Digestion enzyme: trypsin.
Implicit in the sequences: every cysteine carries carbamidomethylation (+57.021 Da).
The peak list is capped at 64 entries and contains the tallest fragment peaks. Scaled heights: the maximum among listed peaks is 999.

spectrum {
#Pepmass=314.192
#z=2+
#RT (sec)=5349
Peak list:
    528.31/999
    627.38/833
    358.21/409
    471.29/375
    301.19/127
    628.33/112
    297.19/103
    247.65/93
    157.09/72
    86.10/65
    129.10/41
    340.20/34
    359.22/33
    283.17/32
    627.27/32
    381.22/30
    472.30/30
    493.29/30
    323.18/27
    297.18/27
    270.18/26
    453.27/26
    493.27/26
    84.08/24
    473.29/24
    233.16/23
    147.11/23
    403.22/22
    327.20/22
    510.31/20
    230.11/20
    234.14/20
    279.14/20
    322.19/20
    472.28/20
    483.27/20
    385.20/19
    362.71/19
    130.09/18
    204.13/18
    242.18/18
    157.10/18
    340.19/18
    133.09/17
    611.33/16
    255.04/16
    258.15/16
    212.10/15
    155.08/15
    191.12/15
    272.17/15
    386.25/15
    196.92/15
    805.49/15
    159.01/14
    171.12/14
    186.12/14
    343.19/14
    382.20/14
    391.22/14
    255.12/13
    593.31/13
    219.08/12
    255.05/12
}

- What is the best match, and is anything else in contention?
  VGIGPGK 0.95

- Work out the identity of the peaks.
  301.19 = y3; 358.21 = y4; 471.29 = y5; 528.31 = y6; 157.09 = b2; 270.18 = b3; 327.20 = b4; 130.09 = y1-NH3; 283.17 = y3-H2O; 129.10 = a2; 242.18 = a3; 627.38 = precursor; 155.08 = int. GP; 212.10 = int. GPG; 84.08 = Imm-K-NH3; 86.10 = Imm-L/I

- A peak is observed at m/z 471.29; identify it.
  The ion at m/z 471.29 is y5, corresponding to the last 5 residues (IGPGK), charge 1+.

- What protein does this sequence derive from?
  GMP reductase (guaC, O25525, Helicobacter pylori), residues 168 to 174.

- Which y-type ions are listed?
  y3, y4, y5 and y6.

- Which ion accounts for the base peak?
  The signal at m/z 528.31 is annotated y6: the last 6 residues (GIGPGK), charge 1+.